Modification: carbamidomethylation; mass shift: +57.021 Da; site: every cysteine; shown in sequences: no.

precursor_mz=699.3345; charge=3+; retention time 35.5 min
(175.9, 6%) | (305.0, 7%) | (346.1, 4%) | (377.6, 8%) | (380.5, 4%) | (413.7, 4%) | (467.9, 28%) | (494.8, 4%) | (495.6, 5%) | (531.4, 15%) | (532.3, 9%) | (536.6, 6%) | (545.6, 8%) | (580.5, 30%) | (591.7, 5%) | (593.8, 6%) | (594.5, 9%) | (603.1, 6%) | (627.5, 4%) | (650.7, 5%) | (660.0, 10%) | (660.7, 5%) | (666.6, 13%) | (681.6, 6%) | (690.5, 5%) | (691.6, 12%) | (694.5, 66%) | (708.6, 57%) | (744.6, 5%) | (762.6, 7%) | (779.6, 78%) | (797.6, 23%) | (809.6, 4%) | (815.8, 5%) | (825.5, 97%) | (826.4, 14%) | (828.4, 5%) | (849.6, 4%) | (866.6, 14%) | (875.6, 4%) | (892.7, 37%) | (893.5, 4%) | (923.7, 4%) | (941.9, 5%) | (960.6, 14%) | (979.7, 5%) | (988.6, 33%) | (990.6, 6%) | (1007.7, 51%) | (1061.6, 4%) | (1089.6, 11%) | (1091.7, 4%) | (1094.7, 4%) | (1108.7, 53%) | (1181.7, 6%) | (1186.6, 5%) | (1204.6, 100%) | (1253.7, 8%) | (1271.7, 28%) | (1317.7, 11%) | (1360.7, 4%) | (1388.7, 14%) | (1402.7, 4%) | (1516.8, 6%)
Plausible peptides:
1. RGYPGYMYTDLAQLYER [near certain]
Mods: none
Formula: C95H138N24O28S
Matched intensity: 80%
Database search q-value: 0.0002
Residues the ladder does not order: R1-G5, Y15-R17
Marked peaks: 531.4 -> b5 | 545.6 -> b9^2 | 580.5 -> y4 | 603.1 -> b10^2 | 627.5 -> y10-H2O^2 | 666.6 -> a6 | 690.5 -> y5-H2O | 694.5 -> b6 | 708.6 -> y5 | 762.6 -> y6-NH3 | 779.6 -> y6 | 797.6 -> a7 | 815.8 -> b14^2 | 825.5 -> b7 | 826.4 -> b7 iso1 | 875.6 -> y7-NH3 | 892.7 -> y7 | 893.5 -> y7 iso1 | 960.6 -> a8 | 988.6 -> b8 | 990.6 -> y8-NH3 | 1007.7 -> y8 | 1089.6 -> b9 | 1091.7 -> y9-NH3 | 1108.7 -> y9 | 1186.6 -> b10-H2O | 1204.6 -> b10 | 1253.7 -> y10-H2O | 1271.7 -> y10 | 1317.7 -> b11 | 1388.7 -> b12 | 1402.7 -> y11 | 1516.8 -> b13

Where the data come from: Sample details: run type: fraction series; organism: Candidatus Nanohaloarchaeum antarcticus with Halorubrum lacusprofundi (enrichment co-culture); material: cells (whole cell protein extract); extract: SDS-PAGE gel slice, in-gel trypsin digest; fraction: gel slice 52-95 kDa. The digestion used trypsin. Mass spectrometer used: Orbitrap Fusion Lumos. The fragment scans are low resolution (about ±0.5 m/z).